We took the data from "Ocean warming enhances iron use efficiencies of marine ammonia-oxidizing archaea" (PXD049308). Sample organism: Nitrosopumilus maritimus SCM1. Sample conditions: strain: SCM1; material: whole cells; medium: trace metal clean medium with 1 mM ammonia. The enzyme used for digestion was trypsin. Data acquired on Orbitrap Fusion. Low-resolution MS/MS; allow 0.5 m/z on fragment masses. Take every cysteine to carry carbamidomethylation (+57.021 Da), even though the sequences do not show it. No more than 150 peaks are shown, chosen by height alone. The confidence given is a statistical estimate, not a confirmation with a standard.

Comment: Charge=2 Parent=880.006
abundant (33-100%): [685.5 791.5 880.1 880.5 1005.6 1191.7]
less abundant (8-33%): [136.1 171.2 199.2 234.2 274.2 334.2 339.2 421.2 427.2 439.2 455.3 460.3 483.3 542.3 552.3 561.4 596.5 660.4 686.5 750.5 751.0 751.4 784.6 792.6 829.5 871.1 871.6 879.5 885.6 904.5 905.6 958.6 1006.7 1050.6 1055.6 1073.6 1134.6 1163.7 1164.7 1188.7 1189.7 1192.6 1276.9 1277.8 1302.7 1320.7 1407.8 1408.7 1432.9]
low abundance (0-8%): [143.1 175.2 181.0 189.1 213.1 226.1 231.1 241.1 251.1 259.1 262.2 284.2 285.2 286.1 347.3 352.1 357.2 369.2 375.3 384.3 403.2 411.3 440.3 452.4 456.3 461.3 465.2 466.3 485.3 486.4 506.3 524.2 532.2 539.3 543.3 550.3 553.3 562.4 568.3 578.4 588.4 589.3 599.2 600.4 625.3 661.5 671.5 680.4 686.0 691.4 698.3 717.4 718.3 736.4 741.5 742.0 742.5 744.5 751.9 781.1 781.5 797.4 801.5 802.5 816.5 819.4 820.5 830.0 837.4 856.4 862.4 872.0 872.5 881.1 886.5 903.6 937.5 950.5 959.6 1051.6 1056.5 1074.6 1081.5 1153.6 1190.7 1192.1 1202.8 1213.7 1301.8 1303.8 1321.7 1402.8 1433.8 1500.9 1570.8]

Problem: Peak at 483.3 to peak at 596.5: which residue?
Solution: Delta = 113.2; match: leucine or isoleucine (L/I) (residue mass 113.1).

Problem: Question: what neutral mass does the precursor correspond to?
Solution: Take the m/z, subtract 1.00728, multiply what remains by 2, and you get 1757.997 Da.

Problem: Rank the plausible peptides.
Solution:
1. TPQGVIIFTTSEPIKK | firm, 99%

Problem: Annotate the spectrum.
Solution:
485.3 → y4+
802.5 → y7+
903.6 → y8+
452.4 → y8++
1050.6 → y9+
1163.7 → y10+
1276.9 → y11+
1432.9 → y13+
781.1 → y14++
829.5 → y15++
199.2 → b2+
384.3 → b4+
483.3 → b5+
596.5 → b6+
856.4 → b8+
181.0 → b2-H2O+
465.2 → b5-H2O+
466.3 → b5-NH3+
578.4 → b6-H2O+
691.4 → b7-H2O+
171.2 → a2+
455.3 → a5+
871.1 → p-H2O++
1051.6 → y9+ iso1
1164.7 → y10+ iso1
1277.8 → y11+ iso1
1433.8 → y13+ iso1

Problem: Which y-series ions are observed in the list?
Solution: y4, y7, y8, y9, y10, y11, y13, y14 and y15.

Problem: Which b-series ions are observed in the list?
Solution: b2, b4, b5, b6 and b8.